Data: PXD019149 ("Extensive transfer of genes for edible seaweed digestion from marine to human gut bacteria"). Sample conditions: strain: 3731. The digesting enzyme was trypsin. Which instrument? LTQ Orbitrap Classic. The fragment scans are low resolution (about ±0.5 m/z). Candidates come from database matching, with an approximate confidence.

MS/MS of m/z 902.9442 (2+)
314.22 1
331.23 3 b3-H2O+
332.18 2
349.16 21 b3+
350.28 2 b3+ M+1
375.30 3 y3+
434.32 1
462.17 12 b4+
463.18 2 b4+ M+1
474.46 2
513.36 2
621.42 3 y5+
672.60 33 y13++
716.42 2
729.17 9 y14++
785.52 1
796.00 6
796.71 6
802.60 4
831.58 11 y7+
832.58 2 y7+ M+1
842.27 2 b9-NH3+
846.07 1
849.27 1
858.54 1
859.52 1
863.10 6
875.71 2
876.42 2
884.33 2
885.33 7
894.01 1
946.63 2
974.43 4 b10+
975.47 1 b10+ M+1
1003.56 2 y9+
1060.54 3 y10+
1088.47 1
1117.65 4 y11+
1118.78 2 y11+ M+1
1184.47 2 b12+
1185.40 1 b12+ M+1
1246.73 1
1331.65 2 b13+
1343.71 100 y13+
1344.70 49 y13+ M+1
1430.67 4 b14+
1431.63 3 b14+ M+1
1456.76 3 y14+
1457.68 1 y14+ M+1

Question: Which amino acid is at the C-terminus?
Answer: The residue is arginine (R).

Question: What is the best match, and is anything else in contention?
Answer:
1. NSFIPEGGGDPIFVAER, firm, 99%